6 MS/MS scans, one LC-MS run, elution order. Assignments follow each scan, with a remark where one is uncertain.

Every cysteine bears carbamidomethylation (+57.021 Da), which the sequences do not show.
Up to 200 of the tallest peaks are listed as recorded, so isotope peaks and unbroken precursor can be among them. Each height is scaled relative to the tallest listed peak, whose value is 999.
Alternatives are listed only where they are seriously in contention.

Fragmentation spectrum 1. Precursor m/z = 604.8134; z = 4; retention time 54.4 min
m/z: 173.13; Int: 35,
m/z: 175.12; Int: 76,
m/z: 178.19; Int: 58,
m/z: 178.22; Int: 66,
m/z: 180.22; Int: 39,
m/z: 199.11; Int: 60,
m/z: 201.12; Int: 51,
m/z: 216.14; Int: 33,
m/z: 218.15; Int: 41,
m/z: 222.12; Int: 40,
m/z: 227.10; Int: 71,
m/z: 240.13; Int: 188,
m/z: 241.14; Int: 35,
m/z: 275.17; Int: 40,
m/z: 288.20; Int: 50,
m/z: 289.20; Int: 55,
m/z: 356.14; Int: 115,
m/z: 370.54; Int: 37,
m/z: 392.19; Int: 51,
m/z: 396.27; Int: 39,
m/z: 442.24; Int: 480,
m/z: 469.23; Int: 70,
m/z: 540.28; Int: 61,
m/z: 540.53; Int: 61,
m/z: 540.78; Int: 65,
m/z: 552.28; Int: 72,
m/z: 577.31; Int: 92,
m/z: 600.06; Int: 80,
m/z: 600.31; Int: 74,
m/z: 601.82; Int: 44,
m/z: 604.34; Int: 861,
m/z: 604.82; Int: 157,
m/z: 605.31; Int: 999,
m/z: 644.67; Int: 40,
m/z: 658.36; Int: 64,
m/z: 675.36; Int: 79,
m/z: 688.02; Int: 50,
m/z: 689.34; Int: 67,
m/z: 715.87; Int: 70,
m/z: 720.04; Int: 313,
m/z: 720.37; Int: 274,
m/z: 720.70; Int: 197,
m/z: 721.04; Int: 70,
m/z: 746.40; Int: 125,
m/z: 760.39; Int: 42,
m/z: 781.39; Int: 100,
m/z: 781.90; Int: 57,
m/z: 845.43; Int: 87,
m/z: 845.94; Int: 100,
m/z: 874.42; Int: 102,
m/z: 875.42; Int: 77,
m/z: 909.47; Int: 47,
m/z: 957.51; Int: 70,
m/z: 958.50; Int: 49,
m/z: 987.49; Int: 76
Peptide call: EKPEEIKMDISKLNAHETFR isolated at M+1
Probability correct: 99%
Elemental formula: C105H171N29O34S
Protein: Integrin beta-8 (ITGB8, P26012)
Position in protein: 747-766
Species: Homo sapiens
Marked peaks: 175.12 (y1 +R), 552.28 (y4 +ETF), 689.34 (y5 +H), 760.39 (y6 +A), 874.42 (y7 +N), 987.49 (y8 +L), 601.82 (y10²⁺ +SK), 658.36 (y11²⁺ +I), 715.87 (y12²⁺ +D), 781.39 (y13²⁺ +M), 845.43 (y14²⁺ +K), 644.67 (y16³⁺ +EI), 720.04 (y18³⁺ +PE), 540.28 (y18⁴⁺), 957.51 (y16-H2O²⁺), 240.13 (b2-H2O), 600.06 (parent-H2O⁴⁺), 600.31 (parent-NH3⁴⁺), 173.13 (internal IS-CO), 199.11 (internal PE-CO), 201.12 (internal IS), 216.14 (internal SK), 227.10 (internal PE), 356.14 (internal PEE), 469.23 (internal PEEI), 241.14 (b2-H2O M+1), 540.53 (y18⁴⁺ M+1), 540.78 (y18⁴⁺ M+2), 720.37 (y18³⁺ M+1), 720.70 (y18³⁺ M+2), 721.04 (y18³⁺ M+3), 845.94 (y14²⁺ M+1), 875.42 (y7 M+1)

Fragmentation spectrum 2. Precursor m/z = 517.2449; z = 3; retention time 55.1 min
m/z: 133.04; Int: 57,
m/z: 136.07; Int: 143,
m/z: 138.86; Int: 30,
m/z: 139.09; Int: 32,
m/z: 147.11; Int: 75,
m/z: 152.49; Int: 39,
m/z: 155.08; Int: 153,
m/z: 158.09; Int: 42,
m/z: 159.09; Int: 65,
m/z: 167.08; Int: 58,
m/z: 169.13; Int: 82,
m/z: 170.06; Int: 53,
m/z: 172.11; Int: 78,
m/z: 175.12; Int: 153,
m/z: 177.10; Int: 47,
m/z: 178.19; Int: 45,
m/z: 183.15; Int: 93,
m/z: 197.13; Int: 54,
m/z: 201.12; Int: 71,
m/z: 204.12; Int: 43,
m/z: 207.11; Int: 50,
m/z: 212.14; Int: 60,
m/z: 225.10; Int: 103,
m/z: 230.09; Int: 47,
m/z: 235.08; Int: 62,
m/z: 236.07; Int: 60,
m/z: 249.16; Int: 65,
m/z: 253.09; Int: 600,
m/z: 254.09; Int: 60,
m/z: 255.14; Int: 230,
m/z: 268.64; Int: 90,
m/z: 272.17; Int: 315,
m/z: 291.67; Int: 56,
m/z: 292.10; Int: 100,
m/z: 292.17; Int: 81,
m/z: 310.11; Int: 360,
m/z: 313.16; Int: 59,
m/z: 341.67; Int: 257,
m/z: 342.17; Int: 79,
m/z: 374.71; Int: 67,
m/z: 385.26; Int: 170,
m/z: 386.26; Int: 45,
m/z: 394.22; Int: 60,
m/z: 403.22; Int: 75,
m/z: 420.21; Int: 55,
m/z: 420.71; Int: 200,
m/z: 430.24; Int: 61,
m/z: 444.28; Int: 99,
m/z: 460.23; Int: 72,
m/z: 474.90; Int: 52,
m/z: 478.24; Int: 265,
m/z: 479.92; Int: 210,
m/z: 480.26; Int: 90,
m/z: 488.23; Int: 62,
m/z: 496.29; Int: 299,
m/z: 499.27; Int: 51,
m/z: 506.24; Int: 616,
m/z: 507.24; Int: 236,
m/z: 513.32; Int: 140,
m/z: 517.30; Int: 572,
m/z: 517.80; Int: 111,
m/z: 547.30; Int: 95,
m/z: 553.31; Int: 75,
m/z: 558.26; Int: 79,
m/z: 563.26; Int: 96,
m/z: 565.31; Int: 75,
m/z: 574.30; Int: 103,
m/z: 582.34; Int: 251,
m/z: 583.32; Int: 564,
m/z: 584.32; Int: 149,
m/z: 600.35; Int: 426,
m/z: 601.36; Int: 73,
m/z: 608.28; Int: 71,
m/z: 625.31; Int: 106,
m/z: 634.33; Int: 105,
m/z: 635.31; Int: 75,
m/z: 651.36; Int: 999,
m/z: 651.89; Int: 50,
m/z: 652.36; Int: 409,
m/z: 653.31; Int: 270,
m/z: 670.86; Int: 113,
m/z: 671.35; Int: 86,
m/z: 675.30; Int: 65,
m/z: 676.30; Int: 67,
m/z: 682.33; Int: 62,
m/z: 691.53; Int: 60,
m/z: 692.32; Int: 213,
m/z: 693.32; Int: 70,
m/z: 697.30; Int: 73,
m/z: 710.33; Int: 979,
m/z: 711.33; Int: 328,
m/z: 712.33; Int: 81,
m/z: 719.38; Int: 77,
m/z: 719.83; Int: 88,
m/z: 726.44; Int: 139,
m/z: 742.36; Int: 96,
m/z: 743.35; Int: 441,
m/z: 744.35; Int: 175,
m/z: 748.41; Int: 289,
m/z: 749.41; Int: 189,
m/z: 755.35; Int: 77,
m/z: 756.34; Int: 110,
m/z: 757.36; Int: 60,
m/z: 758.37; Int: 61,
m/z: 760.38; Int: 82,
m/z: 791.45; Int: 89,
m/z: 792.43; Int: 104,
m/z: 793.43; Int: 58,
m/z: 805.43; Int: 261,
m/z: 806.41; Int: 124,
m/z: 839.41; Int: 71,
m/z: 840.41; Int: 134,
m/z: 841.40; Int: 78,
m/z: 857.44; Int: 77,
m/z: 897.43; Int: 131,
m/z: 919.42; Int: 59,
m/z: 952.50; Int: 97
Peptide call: unknown

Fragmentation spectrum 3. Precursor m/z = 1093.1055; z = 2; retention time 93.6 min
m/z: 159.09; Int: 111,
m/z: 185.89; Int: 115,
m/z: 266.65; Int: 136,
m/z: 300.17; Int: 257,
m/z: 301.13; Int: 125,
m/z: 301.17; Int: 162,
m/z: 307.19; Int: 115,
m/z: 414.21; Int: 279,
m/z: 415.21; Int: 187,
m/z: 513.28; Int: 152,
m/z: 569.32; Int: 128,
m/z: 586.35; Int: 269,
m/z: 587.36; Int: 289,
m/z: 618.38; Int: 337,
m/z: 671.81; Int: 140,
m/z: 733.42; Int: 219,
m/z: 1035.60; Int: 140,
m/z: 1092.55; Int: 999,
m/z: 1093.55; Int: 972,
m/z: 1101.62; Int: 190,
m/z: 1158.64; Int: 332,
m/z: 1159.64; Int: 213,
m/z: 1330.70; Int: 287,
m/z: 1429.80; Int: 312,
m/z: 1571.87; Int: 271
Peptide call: LSGTVGVAAVTAGPGLTN(+0.98)TVTAVK
Probability correct: 90%
Elemental formula: C95H165N25O33
Precursor mass error: -1.7 ppm
Protein: 2-hydroxyacyl-CoA lyase 2 (ILVBL, A1L0T0)
Position in protein: 111-134
Species: Homo sapiens
Marked peaks: 618.38 (y6), 733.42 (y7 +N(+0.98)), 1101.62 (y11), 1158.64 (y12 +G), 1429.80 (y15 +VTA), 1571.87 (y17 +AA), 1159.64 (y12 M+1)

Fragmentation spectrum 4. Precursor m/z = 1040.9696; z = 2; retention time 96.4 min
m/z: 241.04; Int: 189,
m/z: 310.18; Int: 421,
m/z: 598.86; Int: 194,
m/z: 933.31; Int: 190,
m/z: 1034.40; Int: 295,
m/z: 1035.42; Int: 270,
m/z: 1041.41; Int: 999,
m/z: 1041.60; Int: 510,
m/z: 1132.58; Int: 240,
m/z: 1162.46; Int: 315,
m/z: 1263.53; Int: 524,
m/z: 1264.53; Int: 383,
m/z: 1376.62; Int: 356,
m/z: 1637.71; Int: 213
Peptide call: GALMANFLTQGQVCCN(-17.03)GTR
Probability correct: 20%
Alternatives: GALMANFLTQGQ(-17.03)VCCNGTR (15%); other (65%)
The site of the modification is ambiguous.
Marked peaks (best match): 1034.40 (y9), 1162.46 (y10 +Q), 1263.53 (y11 +T), 1376.62 (y12 +L), 1637.71 (y14 +NF), 1264.53 (y11 M+1)

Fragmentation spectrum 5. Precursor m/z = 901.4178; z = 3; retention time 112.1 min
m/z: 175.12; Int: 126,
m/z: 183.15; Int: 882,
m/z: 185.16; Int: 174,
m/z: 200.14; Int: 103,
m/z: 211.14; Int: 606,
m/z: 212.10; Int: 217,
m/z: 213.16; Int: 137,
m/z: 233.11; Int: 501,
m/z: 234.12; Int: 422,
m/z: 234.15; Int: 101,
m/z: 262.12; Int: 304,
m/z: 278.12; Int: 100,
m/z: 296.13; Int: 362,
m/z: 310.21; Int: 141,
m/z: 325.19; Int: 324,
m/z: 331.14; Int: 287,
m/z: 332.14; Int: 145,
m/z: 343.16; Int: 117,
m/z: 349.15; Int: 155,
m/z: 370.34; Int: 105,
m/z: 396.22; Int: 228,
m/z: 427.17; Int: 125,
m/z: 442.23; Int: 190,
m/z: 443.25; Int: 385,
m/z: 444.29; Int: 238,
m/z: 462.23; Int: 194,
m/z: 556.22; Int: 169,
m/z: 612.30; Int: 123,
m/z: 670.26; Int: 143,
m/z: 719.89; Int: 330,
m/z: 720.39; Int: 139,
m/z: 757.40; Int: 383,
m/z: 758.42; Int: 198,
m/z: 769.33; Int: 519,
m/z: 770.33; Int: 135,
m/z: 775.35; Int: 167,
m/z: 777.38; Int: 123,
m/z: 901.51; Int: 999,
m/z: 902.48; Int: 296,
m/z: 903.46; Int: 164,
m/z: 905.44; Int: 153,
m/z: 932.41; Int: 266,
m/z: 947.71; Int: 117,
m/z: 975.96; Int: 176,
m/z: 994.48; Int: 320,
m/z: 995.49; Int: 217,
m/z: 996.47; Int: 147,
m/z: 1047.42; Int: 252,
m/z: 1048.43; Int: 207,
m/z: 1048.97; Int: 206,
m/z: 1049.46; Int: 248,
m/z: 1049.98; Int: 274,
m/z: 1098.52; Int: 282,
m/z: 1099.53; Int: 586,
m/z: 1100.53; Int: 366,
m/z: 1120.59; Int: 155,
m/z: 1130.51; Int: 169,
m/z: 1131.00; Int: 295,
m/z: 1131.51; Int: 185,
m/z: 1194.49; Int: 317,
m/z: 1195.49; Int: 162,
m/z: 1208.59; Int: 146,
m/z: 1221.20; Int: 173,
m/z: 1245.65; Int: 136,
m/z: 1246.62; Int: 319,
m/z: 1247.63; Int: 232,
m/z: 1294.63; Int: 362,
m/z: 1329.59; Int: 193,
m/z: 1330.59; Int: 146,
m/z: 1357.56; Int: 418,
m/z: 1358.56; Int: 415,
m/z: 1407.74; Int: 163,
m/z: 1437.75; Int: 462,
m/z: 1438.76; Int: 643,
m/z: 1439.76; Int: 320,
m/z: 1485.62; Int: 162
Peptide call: GTHMENVYDFYKPNLASEYPIVD
Probability correct: 99%
Elemental formula: C123H176N28O39S
Precursor mass error: -2.0 ppm
Protein: Hydroxymethylglutaryl-CoA synthase, mitochondrial (HMGCS2, P54868)
Position in protein: 232-254
Species: Homo sapiens
Marked peaks: 233.11 (y2 +VD), 443.25 (y4 +PI), 296.13 (b3 +GTH), 427.17 (b4 +M), 556.22 (b5 +E), 670.26 (b6 +N), 769.33 (b7 +V), 932.41 (b8 +Y), 1047.42 (b9 +D), 1194.49 (b10 +F), 1357.56 (b11 +Y), 1485.62 (b12 +K), 1048.97 (b18²⁺), 1130.51 (b19²⁺ +Y), 278.12 (b3-H2O), 310.21 (internal PIV), 325.19 (internal PNL), 343.16 (internal ENV), 396.22 (internal PNLA), 612.30 (internal PNLASE), 1049.46 (b18²⁺ M+1), 1131.00 (b19²⁺ M+1), 1131.51 (b19²⁺ M+2), 1195.49 (b10 M+1), 1358.56 (b11 M+1)

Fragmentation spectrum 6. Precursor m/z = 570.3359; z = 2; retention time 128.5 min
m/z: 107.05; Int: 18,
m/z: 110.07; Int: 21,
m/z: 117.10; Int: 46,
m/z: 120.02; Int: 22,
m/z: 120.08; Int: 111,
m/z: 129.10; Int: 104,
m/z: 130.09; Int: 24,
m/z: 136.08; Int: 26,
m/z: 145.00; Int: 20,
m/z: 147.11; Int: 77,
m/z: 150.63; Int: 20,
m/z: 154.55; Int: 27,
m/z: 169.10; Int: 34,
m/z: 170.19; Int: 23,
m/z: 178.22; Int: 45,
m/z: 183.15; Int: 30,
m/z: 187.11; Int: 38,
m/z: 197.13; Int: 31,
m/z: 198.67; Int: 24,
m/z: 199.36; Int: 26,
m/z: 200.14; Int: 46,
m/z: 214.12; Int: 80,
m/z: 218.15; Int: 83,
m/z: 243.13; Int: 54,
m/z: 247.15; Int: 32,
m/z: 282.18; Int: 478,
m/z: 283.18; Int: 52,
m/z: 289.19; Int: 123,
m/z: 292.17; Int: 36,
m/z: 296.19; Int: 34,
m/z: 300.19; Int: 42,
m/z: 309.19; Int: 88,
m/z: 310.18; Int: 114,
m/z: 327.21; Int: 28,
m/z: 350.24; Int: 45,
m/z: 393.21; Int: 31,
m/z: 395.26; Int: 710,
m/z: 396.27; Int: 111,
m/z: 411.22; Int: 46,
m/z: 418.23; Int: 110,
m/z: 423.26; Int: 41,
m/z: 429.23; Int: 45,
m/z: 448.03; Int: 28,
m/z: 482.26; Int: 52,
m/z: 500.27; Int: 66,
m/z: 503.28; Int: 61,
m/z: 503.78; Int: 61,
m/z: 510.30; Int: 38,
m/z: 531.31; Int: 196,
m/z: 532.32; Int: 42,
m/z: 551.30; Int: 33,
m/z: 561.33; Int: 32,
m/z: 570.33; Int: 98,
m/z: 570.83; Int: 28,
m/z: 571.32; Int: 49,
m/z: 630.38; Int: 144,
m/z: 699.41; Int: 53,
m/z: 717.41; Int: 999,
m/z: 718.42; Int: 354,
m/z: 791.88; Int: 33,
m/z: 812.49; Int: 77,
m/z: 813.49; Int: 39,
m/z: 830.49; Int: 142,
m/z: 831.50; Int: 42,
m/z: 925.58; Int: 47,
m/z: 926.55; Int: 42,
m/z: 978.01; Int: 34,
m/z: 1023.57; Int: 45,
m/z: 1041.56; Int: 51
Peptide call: no peptide assigned

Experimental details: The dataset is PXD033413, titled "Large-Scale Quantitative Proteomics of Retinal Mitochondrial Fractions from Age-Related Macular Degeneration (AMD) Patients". The sample is from Homo sapiens. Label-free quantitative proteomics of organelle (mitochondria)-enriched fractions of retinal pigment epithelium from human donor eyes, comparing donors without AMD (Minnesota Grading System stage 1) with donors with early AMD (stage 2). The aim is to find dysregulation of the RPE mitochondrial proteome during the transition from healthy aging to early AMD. Experimental condition: material: retinal pigment epithelium, organelle-enriched fraction; clinical group: no AMD (Minnesota Grading System stage 1). Enzymatic digestion was performed using trypsin. Spectrometer: Orbitrap Fusion Lumos.